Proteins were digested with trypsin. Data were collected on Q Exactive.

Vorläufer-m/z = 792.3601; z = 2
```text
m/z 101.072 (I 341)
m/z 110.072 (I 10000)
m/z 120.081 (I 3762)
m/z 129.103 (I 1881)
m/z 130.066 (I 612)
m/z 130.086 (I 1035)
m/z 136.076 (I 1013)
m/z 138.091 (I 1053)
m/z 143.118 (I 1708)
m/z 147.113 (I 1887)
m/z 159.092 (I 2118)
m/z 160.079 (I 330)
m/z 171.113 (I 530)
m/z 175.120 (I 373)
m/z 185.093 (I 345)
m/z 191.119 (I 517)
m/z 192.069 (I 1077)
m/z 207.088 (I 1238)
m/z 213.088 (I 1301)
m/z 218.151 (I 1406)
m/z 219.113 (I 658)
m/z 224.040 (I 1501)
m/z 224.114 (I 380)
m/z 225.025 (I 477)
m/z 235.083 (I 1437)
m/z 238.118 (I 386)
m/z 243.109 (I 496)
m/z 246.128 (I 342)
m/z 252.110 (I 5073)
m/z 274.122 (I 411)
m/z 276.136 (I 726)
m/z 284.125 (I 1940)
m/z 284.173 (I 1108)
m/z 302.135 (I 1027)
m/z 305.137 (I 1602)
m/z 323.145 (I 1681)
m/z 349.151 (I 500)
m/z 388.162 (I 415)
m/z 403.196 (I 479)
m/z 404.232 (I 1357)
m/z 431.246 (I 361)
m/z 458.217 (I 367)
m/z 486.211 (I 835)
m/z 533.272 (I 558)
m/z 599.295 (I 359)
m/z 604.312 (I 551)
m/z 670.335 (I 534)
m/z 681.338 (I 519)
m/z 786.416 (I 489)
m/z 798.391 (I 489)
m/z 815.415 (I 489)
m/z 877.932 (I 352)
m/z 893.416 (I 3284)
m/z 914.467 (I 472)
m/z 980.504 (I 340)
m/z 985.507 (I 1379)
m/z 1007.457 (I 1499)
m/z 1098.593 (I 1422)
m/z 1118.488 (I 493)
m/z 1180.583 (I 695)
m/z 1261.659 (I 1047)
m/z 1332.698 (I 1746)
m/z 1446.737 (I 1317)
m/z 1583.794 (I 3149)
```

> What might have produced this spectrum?
ETAFQNPDSYFHK (confidence 0.99)

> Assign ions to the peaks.
110.072 immonium H; 120.081 immonium F; 893.416 y7; 284.125 b3-H2O; 147.113 y1; 129.103 y1-H2O; 1007.457 y8; 213.088 b2-H2O; 284.173 y2; 130.086 y1-NH3; 302.135 b3; 136.076 immonium Y; 681.338 y5; 1118.488 y9-NH3; 431.246 y3; 101.072 immonium Q